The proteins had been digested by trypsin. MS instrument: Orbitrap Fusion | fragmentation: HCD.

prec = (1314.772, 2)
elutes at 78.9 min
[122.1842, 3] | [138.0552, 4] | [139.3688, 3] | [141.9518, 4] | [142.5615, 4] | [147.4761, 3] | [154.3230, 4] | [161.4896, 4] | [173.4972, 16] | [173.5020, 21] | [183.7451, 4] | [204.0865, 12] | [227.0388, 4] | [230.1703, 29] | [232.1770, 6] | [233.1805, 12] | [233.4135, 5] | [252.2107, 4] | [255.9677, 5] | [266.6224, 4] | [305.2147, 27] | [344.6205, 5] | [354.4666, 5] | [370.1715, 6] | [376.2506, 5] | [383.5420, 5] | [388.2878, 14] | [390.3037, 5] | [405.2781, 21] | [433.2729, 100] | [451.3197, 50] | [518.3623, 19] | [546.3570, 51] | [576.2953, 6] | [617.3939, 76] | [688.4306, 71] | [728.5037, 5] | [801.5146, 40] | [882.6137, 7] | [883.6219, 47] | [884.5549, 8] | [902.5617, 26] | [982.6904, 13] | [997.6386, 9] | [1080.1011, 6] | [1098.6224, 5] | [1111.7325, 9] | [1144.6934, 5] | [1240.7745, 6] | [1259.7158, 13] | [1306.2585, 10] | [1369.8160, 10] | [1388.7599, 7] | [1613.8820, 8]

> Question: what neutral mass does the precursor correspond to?
M = (m/z − 1.00728) × 2 = 2627.529 Da.

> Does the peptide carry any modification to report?
Yes, record a TMTpro tag on the N-terminus, a TMTpro tag on K14 and a TMTpro tag on K15.

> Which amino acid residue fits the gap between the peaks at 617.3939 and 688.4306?
The spacing of 71.0367 matches alanine (A), whose residue mass is 71.0371.

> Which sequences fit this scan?
(+304.21)-QLAALTLEDEEEVK(+304.21)K(+304.21)
Conf.: 99%

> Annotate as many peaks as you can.
305.2147 cleaved tag, 405.2781 a1, 433.2729 b1, 451.3197 y1, 518.3623 a2, 546.3570 b2, 617.3939 b3, 688.4306 b4, 801.5146 b5, 883.6219 y2, 884.5549 b6-H2O, 902.5617 b6, 982.6904 y3, 997.6386 b7-H2O, 1111.7325 y4, 1144.6934 b8, 1240.7745 y5, 1259.7158 b9, 1306.2585 prec-NH3²⁺, 1369.8160 y6, 1388.7599 b10, 1613.8820 y8

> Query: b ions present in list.
b1, b2, b3, b4, b5, b6, b8, b9 and b10.

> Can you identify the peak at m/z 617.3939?
The ion observed at m/z 617.3939 is b3. It represents the first 3 residues (QLA), charge 1+.

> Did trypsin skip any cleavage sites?
The count is 1, after K14.